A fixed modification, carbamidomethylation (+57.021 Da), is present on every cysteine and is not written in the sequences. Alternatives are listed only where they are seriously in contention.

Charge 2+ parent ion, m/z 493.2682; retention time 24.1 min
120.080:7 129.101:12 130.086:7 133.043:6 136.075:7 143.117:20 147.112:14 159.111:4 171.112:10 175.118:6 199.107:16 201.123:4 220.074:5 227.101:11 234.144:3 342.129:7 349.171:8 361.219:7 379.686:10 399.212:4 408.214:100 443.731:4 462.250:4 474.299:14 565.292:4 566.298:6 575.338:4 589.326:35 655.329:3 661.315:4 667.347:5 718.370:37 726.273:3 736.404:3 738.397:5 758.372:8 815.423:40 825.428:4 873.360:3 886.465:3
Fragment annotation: a2 (143.117); b2 (171.112); y1 (175.118); PE-CO internal (199.107); IS internal (201.123); PE internal (227.101); PED internal (342.129); y3 (361.219); y7-H2O++ (399.212); y7++ (408.214); y8++ (443.731); y4 (474.299); y5 (589.326); y6 (718.370); y7 (815.423); y8 (886.465)
Likeliest peptide: VAPEDISVR
Assignment confidence: confident
Competing matches: nothing close
Mods: none | Elemental formula: C42H72N12O15 | Theoretical neutral mass: 984.5240 Da | Mass error: -2.2 ppm | Intensity explained: 69% | Cleavages seen: 7 of 8 | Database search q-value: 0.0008

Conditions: The sample is from Caenorhabditis elegans. Conditions of this sample: material: embryos; treatment: heat stress (26 °C); extract: GFP-Trap immunoprecipitation. Enzymatic digestion was performed using trypsin. Acquisition: HCD on Orbitrap Exploris 480.